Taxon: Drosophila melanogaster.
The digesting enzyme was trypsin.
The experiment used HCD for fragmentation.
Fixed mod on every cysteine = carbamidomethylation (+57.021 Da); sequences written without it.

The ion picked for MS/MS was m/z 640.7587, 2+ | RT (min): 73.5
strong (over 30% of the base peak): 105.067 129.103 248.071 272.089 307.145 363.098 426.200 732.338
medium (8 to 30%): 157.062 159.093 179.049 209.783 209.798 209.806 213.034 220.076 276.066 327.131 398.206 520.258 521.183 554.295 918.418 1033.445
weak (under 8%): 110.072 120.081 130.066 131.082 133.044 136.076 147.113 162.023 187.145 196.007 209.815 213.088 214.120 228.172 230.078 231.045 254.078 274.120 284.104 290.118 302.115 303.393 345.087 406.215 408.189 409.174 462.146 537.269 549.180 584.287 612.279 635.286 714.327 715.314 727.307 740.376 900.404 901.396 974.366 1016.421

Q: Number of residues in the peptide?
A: The peptide is 10 residues long.

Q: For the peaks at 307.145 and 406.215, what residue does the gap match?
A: It works out to 99.070, which fits valine (V) (residue mass 99.068).

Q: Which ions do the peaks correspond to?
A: 133.04 (Imm-C(cam)); 159.09 (Imm-W); 179.05 (y1); 213.09 (internal PD); 214.12 (internal NV); 220.08 (a2); 228.17 (internal VK); 230.08 (internal DN); 248.07 (b2); 274.12 (internal DW-CO); 276.07 (internal CD); 290.12 (y2-NH3); 302.12 (internal DW); 307.15 (y2); 327.13 (internal PDN); 345.09 (b3-H2O); 363.10 (b3); 406.22 (y3); 426.20 (internal PDNV); 462.15 (internal CDW); 520.26 (y4); 521.18 (a4); 549.18 (b4); 554.30 (internal PDNVK); 635.29 (y5); 714.33 (y6-H2O); 715.31 (y6-NH3); 732.34 (y6); 900.40 (y7-H2O); 901.40 (y7-NH3); 918.42 (y7); 974.37 (b8); 1016.42 (y8-NH3); 1033.45 (y8)

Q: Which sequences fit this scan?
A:
#1 SCDWPDNVKC (0.99)

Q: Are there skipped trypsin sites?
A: The count is 1, after K9.

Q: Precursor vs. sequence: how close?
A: Against the calculated m/z of 640.7554, the error is +5.2 ppm.

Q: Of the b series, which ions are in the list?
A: b2, b3, b4 and b8.